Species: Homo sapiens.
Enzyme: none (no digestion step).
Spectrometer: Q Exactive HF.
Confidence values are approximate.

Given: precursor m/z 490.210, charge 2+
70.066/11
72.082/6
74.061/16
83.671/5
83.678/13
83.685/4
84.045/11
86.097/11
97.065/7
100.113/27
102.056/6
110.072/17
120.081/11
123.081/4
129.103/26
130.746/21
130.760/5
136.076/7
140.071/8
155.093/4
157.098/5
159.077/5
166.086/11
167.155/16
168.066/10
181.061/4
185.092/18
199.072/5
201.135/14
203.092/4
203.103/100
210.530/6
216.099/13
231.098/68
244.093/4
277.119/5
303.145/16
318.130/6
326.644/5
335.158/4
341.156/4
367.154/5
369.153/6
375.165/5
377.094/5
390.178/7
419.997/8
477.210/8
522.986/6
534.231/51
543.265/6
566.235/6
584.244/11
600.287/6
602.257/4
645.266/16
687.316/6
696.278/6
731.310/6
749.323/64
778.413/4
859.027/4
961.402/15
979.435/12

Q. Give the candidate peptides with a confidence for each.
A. TESQGSSHF
Confidence in the match: firm

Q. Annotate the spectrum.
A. 166.086 = y1 | 303.145 = y2 | 390.178 = y3 | 477.210 = y4 | 534.231 = y5 | 749.323 = y7 | 375.165 = y7^2 | 231.098 = b2 | 318.130 = b3 | 645.266 = y6-17 | 731.310 = y7-18 | 74.061 = a1 | 203.103 = a2 | 216.099 = internal SQ | 369.153 = internal GSSH | 84.045 = imm. E-18 | 102.056 = imm. E | 110.072 = imm. H | 120.081 = imm. F

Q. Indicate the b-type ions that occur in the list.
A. b2 and b3.

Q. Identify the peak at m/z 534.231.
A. You are looking at y5 at m/z 534.231, which corresponds to the last 5 residues (GSSHF), charge 1+.

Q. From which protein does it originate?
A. Microfibril-associated glycoprotein 3 (MFAP3, P55082), residues 329 to 337.

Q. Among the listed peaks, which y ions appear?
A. y1, y2, y3, y4, y5 and y7.